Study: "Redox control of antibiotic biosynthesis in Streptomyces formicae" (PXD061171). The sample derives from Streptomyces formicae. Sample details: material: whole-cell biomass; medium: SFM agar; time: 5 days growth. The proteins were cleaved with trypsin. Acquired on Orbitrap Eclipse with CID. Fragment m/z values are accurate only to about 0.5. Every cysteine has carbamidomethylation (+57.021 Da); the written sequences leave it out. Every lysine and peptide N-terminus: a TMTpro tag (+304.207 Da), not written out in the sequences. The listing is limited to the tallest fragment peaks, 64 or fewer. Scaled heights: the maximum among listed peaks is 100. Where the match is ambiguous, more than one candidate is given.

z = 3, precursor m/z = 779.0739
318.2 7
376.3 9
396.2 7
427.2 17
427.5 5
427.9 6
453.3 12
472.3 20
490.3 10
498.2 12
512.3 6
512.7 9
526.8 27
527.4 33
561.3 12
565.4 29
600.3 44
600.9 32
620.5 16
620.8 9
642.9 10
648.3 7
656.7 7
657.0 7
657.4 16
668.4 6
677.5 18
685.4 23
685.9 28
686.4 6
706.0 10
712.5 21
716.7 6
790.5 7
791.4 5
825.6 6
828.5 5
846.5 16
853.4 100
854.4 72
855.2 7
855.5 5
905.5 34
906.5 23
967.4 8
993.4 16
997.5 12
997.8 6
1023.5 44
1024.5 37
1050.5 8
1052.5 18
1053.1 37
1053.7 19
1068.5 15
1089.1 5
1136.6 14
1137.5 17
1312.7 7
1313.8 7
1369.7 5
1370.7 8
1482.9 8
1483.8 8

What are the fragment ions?
m/z 498.2: y4
m/z 853.4: y7 +PEE
m/z 427.2: y7²⁺
m/z 1023.5: y9 +GL
m/z 512.7: y9²⁺
m/z 1136.6: y10 +L
m/z 376.3: b1 +A
m/z 620.5: b3 +PF
m/z 677.5: b4 +G
m/z 790.5: b5 +L
m/z 905.5: b6 +D
m/z 453.3: b6²⁺
m/z 526.8: b7²⁺ +F
m/z 600.3: b8²⁺ +F
m/z 1312.7: b9 +L
m/z 657.4: b9²⁺
m/z 1369.7: b10 +G
m/z 685.9: b10²⁺
m/z 1482.9: b11 +L
m/z 1052.5: b7 or b16²⁺
m/z 906.5: b6 13C
m/z 1313.8: b9 13C
m/z 1483.8: b11 13C

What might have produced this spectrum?
APFGLDFFLGLPEEHEGR, probability 0.99

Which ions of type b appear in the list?
b1, b3, b4, b5, b6, b7, b8, b9, b10 and b11.